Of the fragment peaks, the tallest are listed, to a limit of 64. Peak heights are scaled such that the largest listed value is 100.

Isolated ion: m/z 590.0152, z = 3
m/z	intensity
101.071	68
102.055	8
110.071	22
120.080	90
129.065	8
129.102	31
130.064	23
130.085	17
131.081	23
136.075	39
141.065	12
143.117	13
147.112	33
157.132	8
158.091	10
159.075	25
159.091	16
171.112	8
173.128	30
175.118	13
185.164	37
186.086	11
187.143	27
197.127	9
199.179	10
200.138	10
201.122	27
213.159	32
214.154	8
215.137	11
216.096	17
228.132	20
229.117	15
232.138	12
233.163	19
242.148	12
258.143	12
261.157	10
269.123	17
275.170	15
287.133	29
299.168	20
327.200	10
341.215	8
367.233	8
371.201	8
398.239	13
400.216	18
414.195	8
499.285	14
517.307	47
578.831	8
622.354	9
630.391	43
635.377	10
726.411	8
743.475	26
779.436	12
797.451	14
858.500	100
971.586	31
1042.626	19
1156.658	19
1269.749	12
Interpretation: ASQLVLNAIDILK[GG]QK
Confidence: 0.50
Not ruled out: ASQLVLNAIDLLK[GG]QK (confidence 0.50)
The sequence fits with Ile and with Leu.
Observed mass: 1767.024 Da
Peaks accounted for, assuming the first: Imm-Q at 101.071 | y(1)-H2O at 129.102 | y(1)-NH3 at 130.085 | a(2) at 131.081 | b(2)-H2O at 141.065 | y(1) at 147.112 | NA-CO internal at 158.091 | b(2) at 159.075 | LV-CO internal at 185.164 | NA internal at 186.086 | LN-CO internal at 200.138 | ID-CO internal at 201.122 | LV internal at 213.159 | QL-CO internal at 214.154 | SQ internal at 216.096 | LN internal at 228.132 | ID internal at 229.117 | QL internal at 242.148 | y(2)-NH3 at 258.143 | b(3)-H2O at 269.123 | y(2) at 275.170 | b(3) at 287.133 | LNA internal at 299.168 | VLN internal at 327.200 | QLV internal at 341.215 | K[GG]Q internal at 371.201 | VLNA internal at 398.239 | b(4) at 400.216 | NAID internal at 414.195 | b(5) at 499.285 | y(3) at 517.307 | y(9)++ at 578.831 | y(4) at 630.391 | y(10)++ at 635.377 | b(7) at 726.411 | y(5) at 743.475 | b(8)-H2O at 779.436 | b(8) at 797.451 | y(6) at 858.500 | y(7) at 971.586 | y(8) at 1042.626 | y(9) at 1156.658 | y(10) at 1269.749

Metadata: Organism of origin: Arabidopsis thaliana. The sample: material: seedling; treatment: dexamethasone (DEX); dose: 10 uM; time: 6 h; medium: Murashige and Skoog medium; extract: ubiquitin remnant (K-ε-GG) peptide immunoprecipitation. Peptides were generated by digestion with trypsin. These are HCD spectra acquired on Q Exactive Plus.